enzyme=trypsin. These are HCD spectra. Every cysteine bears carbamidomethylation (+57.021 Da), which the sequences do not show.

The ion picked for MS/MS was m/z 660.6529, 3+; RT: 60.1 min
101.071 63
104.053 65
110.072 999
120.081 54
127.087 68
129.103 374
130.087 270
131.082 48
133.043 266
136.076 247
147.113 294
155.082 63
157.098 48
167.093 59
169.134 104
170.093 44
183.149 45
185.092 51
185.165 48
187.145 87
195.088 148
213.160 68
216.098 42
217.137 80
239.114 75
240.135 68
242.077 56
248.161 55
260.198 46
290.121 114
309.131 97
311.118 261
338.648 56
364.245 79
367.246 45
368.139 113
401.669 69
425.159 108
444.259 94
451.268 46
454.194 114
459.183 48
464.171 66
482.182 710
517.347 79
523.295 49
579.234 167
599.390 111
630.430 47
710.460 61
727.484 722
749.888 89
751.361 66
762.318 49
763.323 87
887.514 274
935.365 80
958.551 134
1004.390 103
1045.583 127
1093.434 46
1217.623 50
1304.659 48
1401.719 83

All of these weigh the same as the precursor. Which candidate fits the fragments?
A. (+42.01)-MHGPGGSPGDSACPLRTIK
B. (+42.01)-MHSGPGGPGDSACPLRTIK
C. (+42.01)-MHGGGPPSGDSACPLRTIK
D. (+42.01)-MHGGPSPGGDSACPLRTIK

Answer: C
The counts of b and y ions that match are 20 for A, 16 for B, 25 for C and 18 for D.

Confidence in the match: 99%
Peak labels: immonium H at 110.072 | y6 at 727.484 | b5 at 482.182 | y1-H2O at 129.103 | y1 at 147.113 | y7 at 887.514 | y1-NH3 at 130.087 | immonium C(cam) at 133.043 | b2 at 311.118 | b6 at 579.234 | int. HG at 195.088 | y8 at 958.551 | y9 at 1045.583 | b6 2+ at 290.121 | int. PPSGD at 454.194 | b3 at 368.139 | b4 at 425.159 | b11-H2O at 1004.390 | int. HGGG at 309.131 | y7 2+ at 444.259 | y14 2+ at 749.888 | b8 at 763.323 | y13 at 1401.719 | b10 at 935.365 | y4 at 517.347 | y6 2+ at 364.245 | b9-H2O 2+ at 401.669 | int. GP-CO at 127.087 | b5-H2O at 464.171 | immonium M at 104.053 | int. GP at 155.082 | y6-NH3 at 710.460 | int. HG-CO at 167.093 | b7 2+ at 338.648 | int. PS at 185.092 | y11 at 1217.623 | y9 2+ at 523.295 | y12 at 1304.659 | b10-H2O 2+ at 459.183 | int. PS-CO at 157.098 | y5 at 630.430 | y2 at 260.198 | b12 at 1093.434 | int. PLR at 367.246